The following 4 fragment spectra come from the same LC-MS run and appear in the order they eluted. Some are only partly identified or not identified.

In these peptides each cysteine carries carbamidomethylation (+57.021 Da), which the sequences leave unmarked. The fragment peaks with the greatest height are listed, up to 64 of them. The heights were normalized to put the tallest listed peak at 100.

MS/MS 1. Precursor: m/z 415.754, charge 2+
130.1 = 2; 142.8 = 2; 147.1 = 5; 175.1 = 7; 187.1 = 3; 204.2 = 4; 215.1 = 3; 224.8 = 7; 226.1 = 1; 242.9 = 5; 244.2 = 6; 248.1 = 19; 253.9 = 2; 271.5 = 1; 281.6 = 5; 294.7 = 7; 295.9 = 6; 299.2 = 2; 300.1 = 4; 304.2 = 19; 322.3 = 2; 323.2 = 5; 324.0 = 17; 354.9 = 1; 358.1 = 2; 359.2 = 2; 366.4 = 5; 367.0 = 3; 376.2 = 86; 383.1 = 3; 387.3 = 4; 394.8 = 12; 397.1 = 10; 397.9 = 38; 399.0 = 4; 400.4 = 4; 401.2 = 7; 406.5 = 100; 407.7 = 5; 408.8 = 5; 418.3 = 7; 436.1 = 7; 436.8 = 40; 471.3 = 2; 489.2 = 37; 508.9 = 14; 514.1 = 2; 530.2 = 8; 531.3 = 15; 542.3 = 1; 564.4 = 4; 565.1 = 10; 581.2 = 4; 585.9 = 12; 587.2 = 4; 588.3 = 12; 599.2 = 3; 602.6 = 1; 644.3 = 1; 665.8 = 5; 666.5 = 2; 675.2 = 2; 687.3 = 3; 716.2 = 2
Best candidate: ELVIQTK
Confidence: fairly high
Calculated mass: 829.4909 Da; Share of listed intensity explained: 48%; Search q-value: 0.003
Identified fragments: 147.1 y1 | 248.1 y2 | 376.2 y3 | 489.2 y4 | 588.3 y5 | 242.9 b2 | 130.1 y1-17 | 359.2 y3-17 | 471.3 y4-18 | 324.0 b3-18 | 565.1 b5-18 | 666.5 b6-18 | 215.1 a2 | 406.5 precursor-18(2+)

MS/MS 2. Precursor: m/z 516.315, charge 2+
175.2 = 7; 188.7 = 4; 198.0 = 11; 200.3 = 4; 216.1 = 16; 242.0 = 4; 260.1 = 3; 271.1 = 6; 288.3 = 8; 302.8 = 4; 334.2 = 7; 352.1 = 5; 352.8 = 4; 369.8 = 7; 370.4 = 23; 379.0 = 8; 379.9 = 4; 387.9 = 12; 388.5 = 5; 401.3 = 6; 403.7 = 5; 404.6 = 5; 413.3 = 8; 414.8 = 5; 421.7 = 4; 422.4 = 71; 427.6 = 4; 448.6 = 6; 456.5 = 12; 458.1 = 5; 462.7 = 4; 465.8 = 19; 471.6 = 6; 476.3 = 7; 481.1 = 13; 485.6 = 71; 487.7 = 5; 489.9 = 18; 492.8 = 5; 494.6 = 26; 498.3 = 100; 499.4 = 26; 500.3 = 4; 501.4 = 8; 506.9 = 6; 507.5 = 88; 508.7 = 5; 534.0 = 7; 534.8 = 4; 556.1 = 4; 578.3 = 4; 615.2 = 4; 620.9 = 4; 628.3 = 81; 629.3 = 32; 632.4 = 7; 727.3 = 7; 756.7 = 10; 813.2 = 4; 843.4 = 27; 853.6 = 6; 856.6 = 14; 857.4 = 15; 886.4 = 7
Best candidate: TSSKLNLIR
Confidence: fairly high
Calculated mass: 1030.6135 Da; Share of listed intensity explained: 42%; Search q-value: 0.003
Identified fragments: 175.2 y1 | 401.3 y3 | 628.3 y5 | 756.7 y6 | 379.0 y6(2+) | 843.4 y7 | 422.4 y7(2+) | 465.8 y8(2+) | 857.4 b8 | 271.1 y2-17 | 413.3 y7-18(2+) | 727.3 b7-17 | 507.5 precursor-18(2+) | 629.3 y5 13C

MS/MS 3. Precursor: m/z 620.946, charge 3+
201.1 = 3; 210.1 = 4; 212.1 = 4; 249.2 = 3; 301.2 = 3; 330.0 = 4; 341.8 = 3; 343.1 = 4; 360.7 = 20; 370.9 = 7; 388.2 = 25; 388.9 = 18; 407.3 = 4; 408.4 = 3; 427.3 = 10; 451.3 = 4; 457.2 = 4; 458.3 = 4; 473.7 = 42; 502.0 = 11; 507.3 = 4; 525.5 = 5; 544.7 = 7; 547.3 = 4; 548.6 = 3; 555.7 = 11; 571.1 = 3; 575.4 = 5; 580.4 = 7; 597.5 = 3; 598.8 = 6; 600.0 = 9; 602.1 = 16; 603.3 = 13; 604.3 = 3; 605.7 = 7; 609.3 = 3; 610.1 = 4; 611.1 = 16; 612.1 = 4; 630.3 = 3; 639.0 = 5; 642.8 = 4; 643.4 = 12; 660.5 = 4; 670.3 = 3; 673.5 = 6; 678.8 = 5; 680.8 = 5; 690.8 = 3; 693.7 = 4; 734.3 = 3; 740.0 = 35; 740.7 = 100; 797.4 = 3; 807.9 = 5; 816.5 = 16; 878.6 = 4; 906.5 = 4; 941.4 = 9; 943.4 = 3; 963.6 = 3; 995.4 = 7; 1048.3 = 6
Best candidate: unidentified

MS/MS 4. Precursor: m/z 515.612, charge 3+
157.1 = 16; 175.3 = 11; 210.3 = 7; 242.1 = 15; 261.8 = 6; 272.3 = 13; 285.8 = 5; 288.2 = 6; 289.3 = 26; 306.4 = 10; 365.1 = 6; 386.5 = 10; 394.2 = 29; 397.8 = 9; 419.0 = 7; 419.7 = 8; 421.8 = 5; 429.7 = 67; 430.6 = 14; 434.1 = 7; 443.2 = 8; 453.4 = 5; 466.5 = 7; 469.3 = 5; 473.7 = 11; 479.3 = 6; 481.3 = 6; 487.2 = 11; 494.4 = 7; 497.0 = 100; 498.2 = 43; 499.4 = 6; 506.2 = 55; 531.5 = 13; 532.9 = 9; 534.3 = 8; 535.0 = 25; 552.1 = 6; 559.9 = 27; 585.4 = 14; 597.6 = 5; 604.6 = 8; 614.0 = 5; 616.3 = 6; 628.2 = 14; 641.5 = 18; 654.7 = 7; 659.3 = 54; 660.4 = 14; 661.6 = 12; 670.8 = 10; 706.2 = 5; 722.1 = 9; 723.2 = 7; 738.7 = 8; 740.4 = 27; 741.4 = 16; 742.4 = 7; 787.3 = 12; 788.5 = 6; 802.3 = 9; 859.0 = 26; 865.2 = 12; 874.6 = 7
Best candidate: not identified

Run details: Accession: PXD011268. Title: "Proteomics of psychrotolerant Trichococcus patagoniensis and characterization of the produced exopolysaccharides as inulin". Taxon: Trichococcus patagoniensis. Experimental condition: strain: DSM 18806T; material: cells; treatment: growth at 30 °C; extract: French press lysate, in-gel tryptic digest; fraction: gel slice c. Digestion was done with trypsin. Measured on LTQ Orbitrap (CID). Expect fragment mass errors of up to 0.5 m/z.